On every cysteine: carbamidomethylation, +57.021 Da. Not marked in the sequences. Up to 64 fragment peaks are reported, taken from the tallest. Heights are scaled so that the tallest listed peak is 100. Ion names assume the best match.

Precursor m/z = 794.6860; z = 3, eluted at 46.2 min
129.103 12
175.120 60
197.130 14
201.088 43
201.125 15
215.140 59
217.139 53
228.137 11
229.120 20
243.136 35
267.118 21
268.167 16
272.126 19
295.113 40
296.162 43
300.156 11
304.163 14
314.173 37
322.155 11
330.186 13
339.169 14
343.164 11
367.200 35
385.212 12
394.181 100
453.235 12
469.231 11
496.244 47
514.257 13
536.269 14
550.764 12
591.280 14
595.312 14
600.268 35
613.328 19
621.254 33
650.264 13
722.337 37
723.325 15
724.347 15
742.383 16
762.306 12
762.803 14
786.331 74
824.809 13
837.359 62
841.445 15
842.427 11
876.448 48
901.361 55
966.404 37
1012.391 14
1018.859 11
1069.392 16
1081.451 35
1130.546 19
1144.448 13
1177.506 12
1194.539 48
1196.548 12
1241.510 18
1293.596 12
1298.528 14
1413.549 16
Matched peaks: 175.120 is y1+ | 201.088 is internal AE | 201.125 is internal EV-CO | 215.140 is a2+ | 228.137 is internal VQ | 229.120 is internal EV | 243.136 is b2+ | 267.118 is internal FM[Oxidation]-CO | 272.126 is internal AAE | 295.113 is internal FM[Oxidation] | 296.162 is b3-H2O+ | 300.156 is internal AEV | 314.173 is b3+ | 322.155 is y2+ | 343.164 is internal VQD | 367.200 is b4-H2O+ | 385.212 is b4+ | 469.231 is y3+ | 496.244 is b5-H2O+ | 514.257 is b5+ | 536.269 is y4-CH4SO+ | 595.312 is b6-H2O+ | 600.268 is y4+ | 613.328 is b6+ | 621.254 is y10++ | 722.337 is y6-CH4SO+ | 724.347 is b7-H2O+ | 762.306 is y13-H2O++ | 762.803 is y13-NH3++ | 786.331 is y6+ | 837.359 is y7-CH4SO+ | 841.445 is b8+ | 901.361 is y7+ | 966.404 is y8-CH4SO+ | 1012.391 is y8-H2O+ | 1144.448 is y9+ | 1177.506 is y10-CH4SO+ | 1241.510 is y10+ | 1298.528 is y11+ | 1413.549 is y12+
Candidate sequences:
1. ELAAEVEVQDGPNEDGEMFM[Oxidation]R - 65%
2. ELAAEVEVQDGPNEDGEM[Oxidation]FMR - 30%
From protein: Cytochrome c1, heme protein, mitochondrial (CYC1, P08574); Precursor neutral mass: 2381.036 Da

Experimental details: This one is from Homo sapiens. The sample was digested using trypsin. The technique used to fragment the peptides was HCD.